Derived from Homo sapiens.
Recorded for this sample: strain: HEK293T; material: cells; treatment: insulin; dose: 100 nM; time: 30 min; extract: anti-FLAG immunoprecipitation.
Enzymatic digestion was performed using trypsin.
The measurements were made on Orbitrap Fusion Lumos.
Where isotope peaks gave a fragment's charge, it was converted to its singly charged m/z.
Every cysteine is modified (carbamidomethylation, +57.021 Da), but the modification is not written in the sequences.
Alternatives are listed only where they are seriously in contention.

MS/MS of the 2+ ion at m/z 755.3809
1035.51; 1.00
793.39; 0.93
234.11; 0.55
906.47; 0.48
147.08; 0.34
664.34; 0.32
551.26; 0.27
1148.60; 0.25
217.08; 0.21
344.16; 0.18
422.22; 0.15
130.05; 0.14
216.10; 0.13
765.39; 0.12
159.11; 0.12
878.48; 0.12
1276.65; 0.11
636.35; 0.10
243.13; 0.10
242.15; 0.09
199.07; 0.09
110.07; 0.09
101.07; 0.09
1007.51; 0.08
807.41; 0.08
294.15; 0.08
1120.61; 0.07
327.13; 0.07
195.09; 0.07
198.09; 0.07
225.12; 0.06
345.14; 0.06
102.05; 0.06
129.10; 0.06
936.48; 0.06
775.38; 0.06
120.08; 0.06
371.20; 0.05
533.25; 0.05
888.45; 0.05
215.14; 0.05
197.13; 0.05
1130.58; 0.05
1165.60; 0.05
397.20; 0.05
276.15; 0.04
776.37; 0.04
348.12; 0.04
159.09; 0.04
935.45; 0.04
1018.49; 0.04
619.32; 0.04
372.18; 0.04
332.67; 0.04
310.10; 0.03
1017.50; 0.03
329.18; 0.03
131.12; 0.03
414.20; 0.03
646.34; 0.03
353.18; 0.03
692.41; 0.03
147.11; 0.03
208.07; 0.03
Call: HGVQELEIELQSQ
Estimated confidence: 99%
Other possibilities: none
Molecular formula: C64H104N18O24; Theoretical neutral mass: 1508.7471 Da; Precursor mass error: +0.1 ppm; Matched intensity: 85%; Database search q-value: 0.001; Protein match: Keratin, type I cytoskeletal 9 (KRT9, P35527); Location: 375-387; Organism: Homo sapiens; Precursor neutral mass: 1508.747 Da; Specificity: one end was not made by the enzyme
Peak labels:
- b9, 1035.51
- b7, 793.39
- y2, 234.11
- b8, 906.47
- y1, 147.08
- b6, 664.34
- b5, 551.26
- b10, 1148.60
- y2-NH3, 217.08
- y3-H2O, 344.16
- b4, 422.22
- y1-NH3, 130.05
- y2-H2O, 216.10
- a7, 765.39
- a8, 878.48
- b11, 1276.65
- a6, 636.35
- internal-EL, 243.13
- internal-LQ, 242.15
- imm H, 110.07
- imm Q, 101.07
- a9, 1007.51
- b3, 294.15
- a10, 1120.61
- b2, 195.09
- internal-EL-H2O, 225.12
- y3-NH3, 345.14
- imm E, 102.05
- b7-H2O, 775.38
- internal-QEL, 371.20
- b5-H2O, 533.25
- internal-EL-CO, 215.14
- b10-H2O, 1130.58
- b7^2, 397.20
- b3-H2O, 276.15
- b9-NH3, 1018.49
- b6^2, 332.67
- b9-H2O, 1017.50
- internal-LQS, 329.18
- b6-H2O, 646.34
- internal-QEL-H2O, 353.18